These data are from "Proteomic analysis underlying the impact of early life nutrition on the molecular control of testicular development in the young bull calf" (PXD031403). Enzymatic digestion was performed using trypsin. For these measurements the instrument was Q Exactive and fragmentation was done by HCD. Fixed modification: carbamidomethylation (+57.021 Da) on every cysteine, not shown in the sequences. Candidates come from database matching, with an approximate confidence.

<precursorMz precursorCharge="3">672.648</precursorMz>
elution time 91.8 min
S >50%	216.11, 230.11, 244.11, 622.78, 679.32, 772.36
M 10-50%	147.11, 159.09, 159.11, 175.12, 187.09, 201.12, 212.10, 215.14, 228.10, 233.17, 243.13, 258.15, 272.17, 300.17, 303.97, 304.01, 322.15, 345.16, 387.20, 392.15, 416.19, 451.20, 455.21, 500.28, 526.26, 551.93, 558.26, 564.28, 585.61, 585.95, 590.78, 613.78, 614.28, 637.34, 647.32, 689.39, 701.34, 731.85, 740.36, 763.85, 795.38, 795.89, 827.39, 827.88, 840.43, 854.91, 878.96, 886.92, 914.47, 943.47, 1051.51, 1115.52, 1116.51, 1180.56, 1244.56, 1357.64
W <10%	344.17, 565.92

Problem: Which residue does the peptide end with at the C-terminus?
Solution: That is arginine (R).

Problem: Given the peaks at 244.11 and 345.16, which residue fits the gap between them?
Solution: With a residue mass of 101.05, threonine (T) matches the gap of 101.05.

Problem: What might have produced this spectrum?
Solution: GWTQWIEGDELHLEM[Oxidation]R (prob. 99%)

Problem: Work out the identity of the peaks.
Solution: 175.12 (y(1)) | 322.15 (y(2)) | 451.20 (y(3)) | 564.28 (y(4)) | 701.34 (y(5)) | 943.47 (y(7)) | 1115.52 (y(9)) | 558.26 (y(9)++) | 1244.56 (y(10)) | 622.78 (y(10)++) | 1357.64 (y(11)) | 679.32 (y(11)++) | 886.92 (y(14)++) | 244.11 (b(2)) | 345.16 (b(3)) | 258.15 (y(2)-CH4SO) | 387.20 (y(3)-CH4SO) | 500.28 (y(4)-CH4SO) | 637.34 (y(5)-CH4SO) | 526.26 (y(9)-CH4SO++) | 1180.56 (y(10)-CH4SO) | 590.78 (y(10)-CH4SO++) | 613.78 (y(10)-H2O++) | 614.28 (y(10)-NH3++) | 647.32 (y(11)-CH4SO++) | 763.85 (y(12)-NH3++) | 827.39 (y(13)-H2O++) | 827.88 (y(13)-NH3++) | 854.91 (y(14)-CH4SO++) | 455.21 (b(4)-H2O) | 216.11 (a(2)) | 212.10 (internal-TQ-H2O) | 215.14 (internal-IE-CO) | 230.11 (internal-TQ) | 243.13 (internal-IE) | 272.17 (internal-WI-CO) | 300.17 (internal-WI) | 416.19 (internal-WTQ) | 159.09 (immonium W)

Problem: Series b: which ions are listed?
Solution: b2 and b3.